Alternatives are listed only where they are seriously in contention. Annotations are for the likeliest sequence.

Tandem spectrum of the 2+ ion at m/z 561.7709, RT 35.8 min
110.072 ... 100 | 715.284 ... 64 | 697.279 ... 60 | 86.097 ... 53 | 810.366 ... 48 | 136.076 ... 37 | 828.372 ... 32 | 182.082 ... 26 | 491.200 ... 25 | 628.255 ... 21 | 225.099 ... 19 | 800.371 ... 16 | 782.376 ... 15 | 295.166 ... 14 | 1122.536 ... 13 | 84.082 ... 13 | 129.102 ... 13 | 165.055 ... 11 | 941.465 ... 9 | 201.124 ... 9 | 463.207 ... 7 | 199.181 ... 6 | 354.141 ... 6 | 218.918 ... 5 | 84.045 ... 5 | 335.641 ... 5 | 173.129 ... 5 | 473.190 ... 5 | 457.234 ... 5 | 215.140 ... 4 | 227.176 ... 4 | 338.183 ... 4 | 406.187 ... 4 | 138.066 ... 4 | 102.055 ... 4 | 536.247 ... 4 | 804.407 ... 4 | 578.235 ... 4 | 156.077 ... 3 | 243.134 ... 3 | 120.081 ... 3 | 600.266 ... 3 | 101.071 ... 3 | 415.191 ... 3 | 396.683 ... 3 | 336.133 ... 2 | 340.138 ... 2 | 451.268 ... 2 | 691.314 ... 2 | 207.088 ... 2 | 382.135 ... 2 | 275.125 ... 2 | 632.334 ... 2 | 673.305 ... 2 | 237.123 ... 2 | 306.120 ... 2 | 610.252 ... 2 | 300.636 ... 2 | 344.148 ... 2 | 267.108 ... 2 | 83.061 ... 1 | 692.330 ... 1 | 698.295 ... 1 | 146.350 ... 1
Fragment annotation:
ion	m/z
imm(E-H2O)	84.045
imm(L/I)	86.097
imm(E)	102.055
imm(H)	110.072
imm(Y)	136.076
internal SL-CO	173.129
y1	182.082
internal LL-CO	199.181
internal SL	201.124
b2-H2O	207.088
b2	225.099
internal LL	227.176
internal EH	267.108
internal HH	275.125
y2	295.166
b3-H2O	336.133
internal HSL	338.183
b3	354.141
internal HSLL	451.268
a4	463.207
b4-H2O	473.190
b4	491.200
a5	600.266
b5-H2O	610.252
b5	628.255
y5	632.334
b6-H2O	697.279
b6	715.284
b7-H2O	810.366
b7	828.372
b8	941.465
parent	1122.536
Hits:
#1 HSEHHSLLY (confidence 99%)
Mods: none
Chemical formula: C50H71N15O15
Intensity explained: 80%
Bonds covered: 7 of 8
Protein's organism: Homo sapiens
Stretches of unproven order: H1-S2

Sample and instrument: Source organism: Homo sapiens. The peptides were analyzed without enzymatic digestion. Data acquired on orbitrap.